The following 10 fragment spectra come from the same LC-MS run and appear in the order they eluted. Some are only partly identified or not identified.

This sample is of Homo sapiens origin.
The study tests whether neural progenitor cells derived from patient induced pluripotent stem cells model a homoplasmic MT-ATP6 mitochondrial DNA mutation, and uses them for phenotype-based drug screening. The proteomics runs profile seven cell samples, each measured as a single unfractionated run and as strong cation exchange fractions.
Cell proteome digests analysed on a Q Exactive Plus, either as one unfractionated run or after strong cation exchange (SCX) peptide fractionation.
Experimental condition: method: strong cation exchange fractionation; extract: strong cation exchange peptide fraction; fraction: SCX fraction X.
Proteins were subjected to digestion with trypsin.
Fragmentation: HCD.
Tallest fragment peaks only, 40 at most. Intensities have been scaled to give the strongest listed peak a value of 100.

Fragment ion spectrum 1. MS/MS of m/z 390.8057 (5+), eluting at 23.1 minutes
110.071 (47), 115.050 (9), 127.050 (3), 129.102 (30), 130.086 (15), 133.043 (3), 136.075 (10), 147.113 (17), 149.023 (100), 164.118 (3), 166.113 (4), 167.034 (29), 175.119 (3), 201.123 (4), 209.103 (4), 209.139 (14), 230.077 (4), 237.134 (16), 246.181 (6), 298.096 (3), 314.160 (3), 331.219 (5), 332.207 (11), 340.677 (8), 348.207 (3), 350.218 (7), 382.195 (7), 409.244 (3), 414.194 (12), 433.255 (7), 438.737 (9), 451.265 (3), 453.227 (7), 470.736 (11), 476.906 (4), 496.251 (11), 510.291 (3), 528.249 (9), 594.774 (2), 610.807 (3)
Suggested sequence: HVLTAAHC[Carbamidomethyl]IHDGKTYVK
Match confidence: almost certain, 99%
Mass error: -1.0 ppm
Peak labels:
110.071 47 imm(H)
115.050 9 none
127.050 3 none
129.102 30 y1-H2O
130.086 15 y1-NH3
133.043 3 imm(C(cam))
136.075 10 imm(Y)
147.113 17 y1
149.023 100 none
164.118 3 none
166.113 4 none
167.034 29 none
175.119 3 none
201.123 4 none
209.103 4 none
209.139 14 a2
230.077 4 none
237.134 16 b2
246.181 6 y2
298.096 3 none
314.160 3 none
331.219 5 none
332.207 11 b3-H2O
340.677 8 none
348.207 3 y6++
350.218 7 b3
382.195 7 none
409.244 3 y3
414.194 12 none
433.255 7 b4-H2O
438.737 9 none
451.265 3 b4
453.227 7 y11+++
470.736 11 none
476.906 4 y12+++
496.251 11 none
510.291 3 y4
528.249 9 none
594.774 2 none
610.807 3 y10++

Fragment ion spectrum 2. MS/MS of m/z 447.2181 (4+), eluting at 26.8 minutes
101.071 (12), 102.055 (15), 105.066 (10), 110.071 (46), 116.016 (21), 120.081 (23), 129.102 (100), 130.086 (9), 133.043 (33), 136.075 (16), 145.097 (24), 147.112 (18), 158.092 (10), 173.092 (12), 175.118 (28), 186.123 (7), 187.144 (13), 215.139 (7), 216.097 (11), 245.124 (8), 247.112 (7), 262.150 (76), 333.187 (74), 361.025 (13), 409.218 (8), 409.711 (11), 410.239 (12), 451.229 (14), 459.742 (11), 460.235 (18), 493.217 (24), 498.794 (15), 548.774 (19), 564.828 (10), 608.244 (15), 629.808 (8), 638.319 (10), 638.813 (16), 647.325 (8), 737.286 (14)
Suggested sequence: QGKLEAAHTLEDC[Carbamidomethyl]ASR
Match confidence: highly likely, 90%
Mass error: -2.4 ppm
Peak labels:
101.071 12 a1
102.055 15 imm(E)
105.066 10 none
110.071 46 imm(H)
116.016 21 none
120.081 23 none
129.102 100 none
130.086 9 none
133.043 33 imm(C(cam))
136.075 16 none
145.097 24 none
147.112 18 none
158.092 10 a2
173.092 12 none
175.118 28 y1
186.123 7 internal GK
187.144 13 internal TL-CO
215.139 7 internal TL
216.097 11 none
245.124 8 y2-NH3
247.112 7 y4++
262.150 76 y2
333.187 74 y3
361.025 13 none
409.218 8 b8-H2O++
409.711 11 b8-NH3++
410.239 12 b4-NH3
451.229 14 none
459.742 11 b9-H2O++
460.235 18 b9-NH3++
493.217 24 y4
498.794 15 none
548.774 19 none
564.828 10 none
608.244 15 y5
629.808 8 none
638.319 10 b12-H2O++
638.813 16 b12-NH3++
647.325 8 b12++
737.286 14 y6

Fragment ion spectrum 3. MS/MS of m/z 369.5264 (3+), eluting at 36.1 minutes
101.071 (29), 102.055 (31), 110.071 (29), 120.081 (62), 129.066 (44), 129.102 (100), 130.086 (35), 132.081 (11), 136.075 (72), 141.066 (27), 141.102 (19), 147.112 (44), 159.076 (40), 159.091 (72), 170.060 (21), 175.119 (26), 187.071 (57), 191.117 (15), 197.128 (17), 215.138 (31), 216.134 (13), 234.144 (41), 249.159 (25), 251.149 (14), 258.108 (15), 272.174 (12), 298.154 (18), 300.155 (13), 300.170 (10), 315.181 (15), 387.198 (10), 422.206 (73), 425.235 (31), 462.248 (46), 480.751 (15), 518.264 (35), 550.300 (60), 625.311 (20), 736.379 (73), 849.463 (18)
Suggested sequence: AGEIWKGMSK
Match confidence: almost certain, 99%
Mass error: -1.5 ppm
Peak labels:
101.071 29 a2
102.055 31 imm(E)
110.071 29 none
120.081 62 none
129.066 44 b2
129.102 100 y1-H2O
130.086 35 y1-NH3
132.081 11 none
136.075 72 none
141.066 27 none
141.102 19 none
147.112 44 y1
159.076 40 internal GE-CO
159.091 72 imm(W)
170.060 21 none
175.119 26 none
187.071 57 internal GE
191.117 15 none
197.128 17 none
215.138 31 none
216.134 13 y2-H2O
234.144 41 y2
249.159 25 none
251.149 14 none
258.108 15 b3
272.174 12 internal IW-CO
298.154 18 none
300.155 13 internal GEI
300.170 10 internal IW
315.181 15 internal WK
387.198 10 none
422.206 73 y4
425.235 31 y7++
462.248 46 none
480.751 15 y8-H2O++
518.264 35 y9++
550.300 60 y5
625.311 20 none
736.379 73 y6
849.463 18 y7

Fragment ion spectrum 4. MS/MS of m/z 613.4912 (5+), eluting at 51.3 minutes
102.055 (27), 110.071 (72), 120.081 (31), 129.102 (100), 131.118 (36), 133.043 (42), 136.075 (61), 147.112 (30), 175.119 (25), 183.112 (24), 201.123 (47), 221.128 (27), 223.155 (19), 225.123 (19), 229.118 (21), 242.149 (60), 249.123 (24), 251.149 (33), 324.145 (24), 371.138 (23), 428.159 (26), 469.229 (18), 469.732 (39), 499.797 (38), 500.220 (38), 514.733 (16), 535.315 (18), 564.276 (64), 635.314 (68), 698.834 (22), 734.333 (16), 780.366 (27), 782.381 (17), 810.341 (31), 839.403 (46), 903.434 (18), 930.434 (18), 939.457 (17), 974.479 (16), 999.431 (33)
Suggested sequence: IQVDTFKQNENGEYTDHLHSASC[Carbamidomethyl]QIK with an M+1 precursor
Match confidence: about even, 60%
Peak labels:
102.055 27 imm(E)
110.071 72 imm(H)
120.081 31 imm(F)
129.102 100 y1-H2O
131.118 36 none
133.043 42 imm(C(cam))
136.075 61 imm(Y)
147.112 30 y1
175.119 25 none
183.112 24 none
201.123 47 none
221.128 27 none
223.155 19 none
225.123 19 b2-NH3
229.118 21 none
242.149 60 b2
249.123 24 none
251.149 33 none
324.145 24 none
371.138 23 none
428.159 26 none
469.229 18 none
469.732 39 none
499.797 38 none
500.220 38 none
514.733 16 none
535.315 18 none
564.276 64 none
635.314 68 y5
698.834 22 y12++
734.333 16 none
780.366 27 y13++
782.381 17 none
810.341 31 none
839.403 46 none
903.434 18 none
930.434 18 none
939.457 17 none
974.479 16 none
999.431 33 none

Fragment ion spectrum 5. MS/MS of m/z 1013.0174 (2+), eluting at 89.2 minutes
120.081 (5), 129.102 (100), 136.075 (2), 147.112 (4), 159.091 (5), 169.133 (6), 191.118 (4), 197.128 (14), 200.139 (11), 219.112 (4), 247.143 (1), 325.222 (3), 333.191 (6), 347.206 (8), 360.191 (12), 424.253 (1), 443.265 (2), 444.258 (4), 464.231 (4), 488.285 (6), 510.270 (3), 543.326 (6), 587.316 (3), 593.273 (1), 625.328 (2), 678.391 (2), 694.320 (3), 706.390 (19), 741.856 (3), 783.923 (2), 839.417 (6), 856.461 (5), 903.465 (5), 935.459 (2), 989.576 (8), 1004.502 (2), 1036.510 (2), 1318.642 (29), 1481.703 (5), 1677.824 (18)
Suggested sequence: FAKPVYPGQTLQTEMWK with an M+1 precursor
Match confidence: highly likely, 90%
Peak labels:
120.081 5 imm(F)
129.102 100 y1-H2O
136.075 2 imm(Y)
147.112 4 y1
159.091 5 imm(W)
169.133 6 internal PV-CO
191.118 4 a2
197.128 14 internal PV
200.139 11 internal AK
219.112 4 b2
247.143 1 none
325.222 3 internal KPV
333.191 6 y2
347.206 8 b3
360.191 12 internal PVY
424.253 1 none
443.265 2 none
444.258 4 b4
464.231 4 y3
488.285 6 internal KPVY
510.270 3 none
543.326 6 b5
587.316 3 none
593.273 1 y4
625.328 2 internal PGQTLQ
678.391 2 a6
694.320 3 y5
706.390 19 b6
741.856 3 none
783.923 2 none
839.417 6 y14++
856.461 5 none
903.465 5 y15++
935.459 2 y7
989.576 8 none
1004.502 2 none
1036.510 2 y8
1318.642 29 y11
1481.703 5 y12
1677.824 18 y14

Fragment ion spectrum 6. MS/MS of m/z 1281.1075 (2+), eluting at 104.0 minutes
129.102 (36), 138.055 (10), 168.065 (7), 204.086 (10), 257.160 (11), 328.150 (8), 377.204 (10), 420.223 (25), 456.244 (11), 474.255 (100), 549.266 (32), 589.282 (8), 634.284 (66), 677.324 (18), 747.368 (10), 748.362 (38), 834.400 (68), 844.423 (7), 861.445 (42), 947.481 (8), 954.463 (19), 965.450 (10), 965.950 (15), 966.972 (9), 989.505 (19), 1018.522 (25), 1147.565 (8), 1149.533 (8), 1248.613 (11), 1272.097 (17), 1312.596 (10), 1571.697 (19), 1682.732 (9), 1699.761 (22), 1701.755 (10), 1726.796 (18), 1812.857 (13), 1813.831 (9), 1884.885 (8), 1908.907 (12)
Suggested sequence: AGKYEQAIQC[Carbamidomethyl]YTEAISLC[Carbamidomethyl]PTEK with an M+1 precursor
Match confidence: highly likely, 90%
Peak labels:
129.102 36 y1-H2O
138.055 10 none
168.065 7 none
204.086 10 none
257.160 11 b3
328.150 8 internal PTE
377.204 10 y3
420.223 25 b4
456.244 11 y4-H2O
474.255 100 y4
549.266 32 b5
589.282 8 none
634.284 66 y5
677.324 18 b6
747.368 10 y6
748.362 38 b7
834.400 68 y7
844.423 7 b8-NH3
861.445 42 b8
947.481 8 y8
954.463 19 none
965.450 10 none
965.950 15 none
966.972 9 none
989.505 19 b9
1018.522 25 y9
1147.565 8 y10
1149.533 8 b10
1248.613 11 y11
1272.097 17 parent-NH3++
1312.596 10 b11
1571.697 19 y13
1682.732 9 y14-NH3
1699.761 22 y14
1701.755 10 none
1726.796 18 b15
1812.857 13 y15
1813.831 9 b16
1884.885 8 none
1908.907 12 b17-H2O

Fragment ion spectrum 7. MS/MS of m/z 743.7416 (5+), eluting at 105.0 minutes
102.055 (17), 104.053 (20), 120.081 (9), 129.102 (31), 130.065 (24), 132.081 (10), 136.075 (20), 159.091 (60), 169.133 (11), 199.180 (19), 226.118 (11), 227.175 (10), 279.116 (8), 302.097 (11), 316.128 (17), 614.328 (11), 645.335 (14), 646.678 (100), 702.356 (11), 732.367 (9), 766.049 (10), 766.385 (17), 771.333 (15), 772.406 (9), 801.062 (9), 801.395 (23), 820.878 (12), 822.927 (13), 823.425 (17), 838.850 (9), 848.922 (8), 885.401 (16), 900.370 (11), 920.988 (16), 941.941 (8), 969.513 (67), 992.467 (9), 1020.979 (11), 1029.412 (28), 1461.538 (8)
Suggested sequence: KPEDWDEEMDGEWEPPVIQNPEYKGEWKPR with an M+1 precursor
Match confidence: highly likely, 90%
Peak labels:
102.055 17 imm(E)
104.053 20 imm(M)
120.081 9 none
129.102 31 none
130.065 24 none
132.081 10 none
136.075 20 imm(Y)
159.091 60 imm(W)
169.133 11 none
199.180 19 none
226.118 11 none
227.175 10 none
279.116 8 none
302.097 11 internal DGE
316.128 17 internal EW
614.328 11 y15+++
645.335 14 y10++
646.678 100 y16+++
702.356 11 y11++
732.367 9 none
766.049 10 none
766.385 17 y12++
771.333 15 b6
772.406 9 y6
801.062 9 none
801.395 23 none
820.878 12 none
822.927 13 y13++
823.425 17 y13++ isotope
838.850 9 none
848.922 8 none
885.401 16 none
900.370 11 b7
920.988 16 y15++
941.941 8 none
969.513 67 y16++
992.467 9 none
1020.979 11 none
1029.412 28 b8
1461.538 8 b12

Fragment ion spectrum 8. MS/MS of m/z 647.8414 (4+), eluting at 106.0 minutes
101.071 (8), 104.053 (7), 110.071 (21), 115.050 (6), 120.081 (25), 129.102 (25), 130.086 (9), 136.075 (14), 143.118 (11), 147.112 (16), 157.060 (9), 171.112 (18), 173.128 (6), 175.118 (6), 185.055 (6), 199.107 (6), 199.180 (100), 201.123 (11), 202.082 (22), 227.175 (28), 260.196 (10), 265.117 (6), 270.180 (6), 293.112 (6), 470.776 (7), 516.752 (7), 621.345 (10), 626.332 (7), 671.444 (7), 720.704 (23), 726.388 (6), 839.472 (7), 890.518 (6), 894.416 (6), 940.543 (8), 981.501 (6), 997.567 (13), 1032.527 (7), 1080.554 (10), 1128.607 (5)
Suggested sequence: LISNPTNFNHIAHMGPGDGIQILK with an M+1 precursor
Match confidence: highly likely, 90%
Peak labels:
101.071 8 imm(Q)
104.053 7 imm(M)
110.071 21 imm(H)
115.050 6 none
120.081 25 imm(F)
129.102 25 y1-H2O
130.086 9 y1-NH3
136.075 14 none
143.118 11 internal GI-CO
147.112 16 y1
157.060 9 none
171.112 18 internal GI
173.128 6 internal IS-CO
175.118 6 none
185.055 6 none
199.107 6 internal PT
199.180 100 a2
201.123 11 internal IS
202.082 22 internal SN
227.175 28 b2
260.196 10 y2
265.117 6 none
270.180 6 none
293.112 6 none
470.776 7 y9++
516.752 7 none
621.345 10 none
626.332 7 b11++
671.444 7 y6
720.704 23 y20+++
726.388 6 none
839.472 7 none
890.518 6 none
894.416 6 none
940.543 8 y9
981.501 6 y18++
997.567 13 y10
1032.527 7 none
1080.554 10 y20++
1128.607 5 y11

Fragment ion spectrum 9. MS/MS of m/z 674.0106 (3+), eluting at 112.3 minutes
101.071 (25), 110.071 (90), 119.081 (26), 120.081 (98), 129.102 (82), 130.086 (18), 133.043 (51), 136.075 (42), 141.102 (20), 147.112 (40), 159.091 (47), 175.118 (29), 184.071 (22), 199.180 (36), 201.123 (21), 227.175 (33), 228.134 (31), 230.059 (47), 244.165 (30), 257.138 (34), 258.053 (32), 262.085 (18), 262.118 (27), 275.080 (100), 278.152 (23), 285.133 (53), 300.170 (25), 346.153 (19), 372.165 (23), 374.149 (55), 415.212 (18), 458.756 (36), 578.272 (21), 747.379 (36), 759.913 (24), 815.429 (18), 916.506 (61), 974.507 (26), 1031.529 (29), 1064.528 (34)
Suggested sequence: C[Carbamidomethyl]NVQFNLLDPLKYHMK
Match confidence: almost certain, 99%
Mass error: +1.5 ppm
Peak labels:
101.071 25 imm(Q)
110.071 90 imm(H)
119.081 26 none
120.081 98 imm(F)
129.102 82 y1-H2O
130.086 18 y1-NH3
133.043 51 a1
136.075 42 imm(Y)
141.102 20 none
147.112 40 y1
159.091 47 none
175.118 29 none
184.071 22 none
199.180 36 internal LL-CO
201.123 21 none
227.175 33 internal LL
228.134 31 internal VQ
230.059 47 none
244.165 30 none
257.138 34 none
258.053 32 b2-NH3
262.085 18 none
262.118 27 internal FN
275.080 100 b2
278.152 23 y2
285.133 53 none
300.170 25 none
346.153 19 a3
372.165 23 none
374.149 55 b3
415.212 18 y3
458.756 36 y7++
578.272 21 y4
747.379 36 none
759.913 24 y12++
815.429 18 y13-NH3++
916.506 61 y7
974.507 26 none
1031.529 29 y8
1064.528 34 none

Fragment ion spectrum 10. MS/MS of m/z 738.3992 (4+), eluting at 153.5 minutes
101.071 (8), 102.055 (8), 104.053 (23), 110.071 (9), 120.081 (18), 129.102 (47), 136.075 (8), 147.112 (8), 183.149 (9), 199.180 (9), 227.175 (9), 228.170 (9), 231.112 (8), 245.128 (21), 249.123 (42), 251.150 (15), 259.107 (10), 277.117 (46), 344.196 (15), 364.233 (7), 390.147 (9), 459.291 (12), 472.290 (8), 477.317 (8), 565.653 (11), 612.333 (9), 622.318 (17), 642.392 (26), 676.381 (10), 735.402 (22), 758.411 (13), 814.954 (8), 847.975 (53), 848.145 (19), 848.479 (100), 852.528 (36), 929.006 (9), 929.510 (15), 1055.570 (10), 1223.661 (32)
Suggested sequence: EFMPPGLQELIPFVKPAPIEQEPSKK with an M+1 precursor
Match confidence: highly likely, 90%
Peak labels:
101.071 8 imm(Q)
102.055 8 a1
104.053 23 imm(M)
110.071 9 none
120.081 18 imm(F)
129.102 47 y1-H2O
136.075 8 none
147.112 8 y1
183.149 9 none
199.180 9 internal LI-CO
227.175 9 internal LI
228.170 9 internal VK
231.112 8 none
245.128 21 internal PF
249.123 42 a2
251.150 15 none
259.107 10 b2-H2O
277.117 46 b2
344.196 15 internal PFV
364.233 7 none
390.147 9 b3-H2O
459.291 12 y4
472.290 8 internal PFVK
477.317 8 none
565.653 11 y15+++
612.333 9 y11++
622.318 17 internal PPGLQE
642.392 26 none
676.381 10 y12++
735.402 22 none
758.411 13 none
814.954 8 none
847.975 53 y15++
848.145 19 y23+++
848.479 100 y23+++ isotope
852.528 36 none
929.006 9 none
929.510 15 none
1055.570 10 y9
1223.661 32 y11